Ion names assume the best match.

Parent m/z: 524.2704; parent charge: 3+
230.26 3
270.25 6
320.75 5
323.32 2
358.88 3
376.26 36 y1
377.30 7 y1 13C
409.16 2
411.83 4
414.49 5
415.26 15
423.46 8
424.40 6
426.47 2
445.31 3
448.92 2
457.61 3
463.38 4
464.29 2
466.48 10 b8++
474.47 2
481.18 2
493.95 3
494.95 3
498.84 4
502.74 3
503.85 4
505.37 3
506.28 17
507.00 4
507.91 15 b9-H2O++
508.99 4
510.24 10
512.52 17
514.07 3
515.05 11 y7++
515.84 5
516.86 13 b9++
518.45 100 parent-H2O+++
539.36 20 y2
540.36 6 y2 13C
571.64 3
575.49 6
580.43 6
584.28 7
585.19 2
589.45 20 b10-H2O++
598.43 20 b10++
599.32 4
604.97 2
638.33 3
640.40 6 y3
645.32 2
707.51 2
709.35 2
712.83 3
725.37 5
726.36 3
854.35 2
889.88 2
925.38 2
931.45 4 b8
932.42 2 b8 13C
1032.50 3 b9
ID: LYHEATTDTYK[TMT6plex], 0.90
PTMs: a TMT 6/10/11-plex tag on K11 | Matched intensity: 56% | Bond coverage: 4 of 10 | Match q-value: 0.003 | Protein's organism: Homo sapiens

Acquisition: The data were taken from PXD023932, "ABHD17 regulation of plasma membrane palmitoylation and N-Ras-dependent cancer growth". The sample under study is from Homo sapiens. The sample: strain: OCI-AML3; material: cells. Digestion protease: trypsin. Fragmentation technique: CID. Expect fragment mass errors of up to 0.5 m/z.